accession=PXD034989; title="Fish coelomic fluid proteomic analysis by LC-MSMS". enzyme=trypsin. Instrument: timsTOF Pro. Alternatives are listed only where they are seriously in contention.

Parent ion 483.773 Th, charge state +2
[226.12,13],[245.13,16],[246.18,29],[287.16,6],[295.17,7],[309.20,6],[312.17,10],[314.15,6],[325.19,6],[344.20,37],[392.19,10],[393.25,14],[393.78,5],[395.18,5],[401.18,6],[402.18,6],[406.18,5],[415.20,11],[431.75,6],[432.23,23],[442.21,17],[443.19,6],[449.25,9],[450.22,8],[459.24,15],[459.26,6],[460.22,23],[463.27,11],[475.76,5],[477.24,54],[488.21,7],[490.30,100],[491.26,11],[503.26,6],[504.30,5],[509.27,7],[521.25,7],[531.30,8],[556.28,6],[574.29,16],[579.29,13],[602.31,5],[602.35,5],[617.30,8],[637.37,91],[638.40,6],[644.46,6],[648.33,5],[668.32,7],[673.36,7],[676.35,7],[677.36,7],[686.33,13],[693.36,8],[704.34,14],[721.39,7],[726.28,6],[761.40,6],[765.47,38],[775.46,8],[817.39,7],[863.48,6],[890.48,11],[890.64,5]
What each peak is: 246.18 y2 +VK; 393.25 y3 +F; 490.30 y4 +P; 637.37 y5 +F; 765.47 y6 +K; 477.24 b4; 574.29 b5 +P; 431.75 y7-NH3++; 312.17 b3-H2O; 459.24 b4-H2O; 460.22 b4-NH3; 556.28 b5-H2O; 704.34 b6-NH3; 449.25 a4; 245.13 int. FP; 344.20 int. PFV; 491.26 int. FPFV
Proposed sequence: SNKFPFVK - 0.99
Chemical formula: C47H71N11O11
Calculated monoisotopic mass: 965.5335 Da
Share of listed intensity explained: 57%
Observed mass: 965.531 Da
Order taken from the database: S1-N2, V7-K8